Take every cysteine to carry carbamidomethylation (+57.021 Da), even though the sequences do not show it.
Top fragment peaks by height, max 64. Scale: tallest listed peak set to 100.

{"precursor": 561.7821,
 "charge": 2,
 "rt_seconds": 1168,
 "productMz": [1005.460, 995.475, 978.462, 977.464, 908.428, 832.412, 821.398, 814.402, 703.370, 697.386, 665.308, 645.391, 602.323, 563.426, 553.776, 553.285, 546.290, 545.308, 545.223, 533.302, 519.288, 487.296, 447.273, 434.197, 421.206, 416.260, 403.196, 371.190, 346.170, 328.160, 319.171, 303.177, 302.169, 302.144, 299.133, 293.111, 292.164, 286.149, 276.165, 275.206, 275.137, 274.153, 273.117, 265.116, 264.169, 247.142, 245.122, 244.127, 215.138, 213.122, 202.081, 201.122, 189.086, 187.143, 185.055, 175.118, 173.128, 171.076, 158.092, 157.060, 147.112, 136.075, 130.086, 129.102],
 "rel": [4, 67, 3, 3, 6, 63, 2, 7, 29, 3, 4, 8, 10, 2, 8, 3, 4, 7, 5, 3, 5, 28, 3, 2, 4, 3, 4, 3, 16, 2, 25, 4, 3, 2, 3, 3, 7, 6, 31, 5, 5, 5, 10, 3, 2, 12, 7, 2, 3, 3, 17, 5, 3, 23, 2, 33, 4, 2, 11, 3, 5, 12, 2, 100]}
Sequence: TISGVSTADSGK - weak
Peak identities: y1-H2O+ at 129.102, y1-NH3+ at 130.086, y1+ at 147.112, a2+ at 187.143, b2+ at 215.138, b3+ at 302.169, y7+ at 665.308, y9+ at 821.398, y10+ at 908.428

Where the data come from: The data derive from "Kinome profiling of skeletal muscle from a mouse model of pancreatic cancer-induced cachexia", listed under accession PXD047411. This one is from Mus musculus. Sample conditions: strain: C57BL/6J; material: quadriceps muscle; extract: multiplexed kinase inhibitor bead enrichment. enzyme=trypsin. MS/MS on Q Exactive HF, fragmentation by HCD.